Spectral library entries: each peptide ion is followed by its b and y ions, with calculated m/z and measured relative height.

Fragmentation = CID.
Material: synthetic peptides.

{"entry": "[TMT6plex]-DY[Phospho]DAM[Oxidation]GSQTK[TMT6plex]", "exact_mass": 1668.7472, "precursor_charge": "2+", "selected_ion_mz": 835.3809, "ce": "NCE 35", "data": [[345.197, 31, "b1"], [375.221, 3, "y5²⁺"], [376.276, 33, "y1"], [477.323, 17, "y2"], [484.258, 5, "y7²⁺"], [541.771, 4, "y8²⁺"], [588.227, 6, "b2"], [605.382, 14, "y3"], [663.286, 8, "y9²⁺"], [692.414, 13, "y4"], [703.254, 100, "b3"], [749.435, 31, "y5"], [774.291, 82, "b4"], [896.471, 4, "y6"], [921.326, 10, "b5"], [967.508, 56, "y7"], [978.348, 6, "b6"], [1065.380, 4, "b7"], [1082.535, 6, "y8"], [1193.438, 6, "b8"], [1294.486, 5, "b9"], [1325.565, 14, "y9"]]}

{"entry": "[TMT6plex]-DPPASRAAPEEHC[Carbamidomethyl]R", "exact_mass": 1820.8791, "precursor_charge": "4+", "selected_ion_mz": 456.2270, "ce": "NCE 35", "data": [[236.608, 3, "y3²⁺"], [301.129, 3, "y4²⁺"], [335.150, 5, "y2"], [345.197, 36, "b1"], [414.177, 1, "y6²⁺"], [427.240, 1, "b6²⁺"], [442.250, 2, "b2"], [460.886, 3, "y12³⁺"], [472.209, 4, "y3"], [493.237, 100, "y13³⁺"], [496.586, 2, "b12³⁺"], [498.277, 8, "b8²⁺"], [601.251, 2, "y4"], [610.340, 1, "b4"], [611.325, 25, "b10²⁺"], [642.299, 3, "y11²⁺"], [675.846, 6, "b11²⁺"], [690.826, 13, "y12²⁺"]]}

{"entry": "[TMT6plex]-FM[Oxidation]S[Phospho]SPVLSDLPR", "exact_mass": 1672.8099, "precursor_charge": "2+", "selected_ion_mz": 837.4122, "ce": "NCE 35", "data": [[272.172, 9, "y2"], [377.239, 15, "b1"], [385.256, 100, "y3"], [500.283, 9, "y4"], [524.274, 10, "b2"], [575.779, 3, "y10²⁺"], [587.315, 17, "y5"], [649.297, 18, "y11²⁺"], [691.272, 4, "b3"], [700.399, 17, "y6"], [778.304, 10, "b4"], [799.467, 12, "y7"], [875.357, 4, "b5"], [896.520, 42, "y8"], [974.426, 9, "b6"], [983.552, 98, "y9"], [1087.510, 16, "b7"], [1150.550, 7, "y10"], [1174.542, 5, "b8"], [1289.569, 51, "b9"], [1297.586, 7, "y11"], [1402.653, 14, "b10"], [1499.705, 5, "b11"]]}

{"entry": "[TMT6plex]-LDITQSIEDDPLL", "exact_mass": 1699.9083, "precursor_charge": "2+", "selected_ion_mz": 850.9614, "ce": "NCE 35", "data": [[342.239, 27, "y3"], [343.254, 5, "b1"], [457.266, 9, "y4"], [458.281, 6, "b2"], [571.365, 15, "b3"], [572.293, 10, "y5"], [672.413, 11, "b4"], [701.335, 59, "y6"], [800.472, 32, "b5"], [814.419, 8, "y7"], [887.504, 11, "b6"], [901.451, 19, "y8"], [1000.588, 100, "b7"], [1029.510, 7, "y9"], [1129.630, 22, "b8"], [1130.558, 19, "y10"], [1243.642, 1, "y11"], [1244.657, 16, "b9"], [1358.669, 4, "y12"], [1359.684, 71, "b10"]]}

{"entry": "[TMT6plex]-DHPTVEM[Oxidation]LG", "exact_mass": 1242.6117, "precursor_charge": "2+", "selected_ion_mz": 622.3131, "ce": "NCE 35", "data": [[336.159, 3, "y3"], [340.682, 1, "b4²⁺"], [345.197, 3, "b1"], [390.216, 2, "b5²⁺"], [454.737, 11, "b6²⁺"], [465.201, 2, "y4"], [482.256, 18, "b2"], [528.255, 100, "b7²⁺"], [564.270, 1, "y5"], [579.309, 3, "b3"], [584.797, 53, "b8²⁺"], [680.357, 3, "b4"], [762.370, 10, "y7"], [779.425, 13, "b5"], [908.468, 8, "b6"]]}

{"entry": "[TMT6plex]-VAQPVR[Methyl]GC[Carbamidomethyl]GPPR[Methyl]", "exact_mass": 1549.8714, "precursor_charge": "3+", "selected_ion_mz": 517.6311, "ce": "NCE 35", "data": [[189.135, 8, "y1"], [192.124, 1, "y3²⁺"], [286.187, 4, "y2"], [300.650, 2, "y5²⁺"], [329.239, 14, "b1"], [383.240, 10, "y3"], [400.276, 17, "b2"], [414.219, 3, "y7²⁺"], [440.262, 22, "y4"], [447.790, 17, "b6²⁺"], [463.753, 4, "y8²⁺"], [476.301, 7, "b7²⁺"], [512.279, 53, "y9²⁺"], [528.334, 58, "b3"], [556.316, 8, "b8²⁺"], [576.309, 16, "y10²⁺"], [584.827, 100, "b9²⁺"], [600.292, 12, "y5"], [611.827, 54, "y11²⁺"], [625.387, 8, "b4"], [633.353, 27, "b10²⁺"], [657.314, 51, "y6"], [681.879, 23, "b11²⁺"], [724.456, 17, "b5"], [951.594, 1, "b7"]]}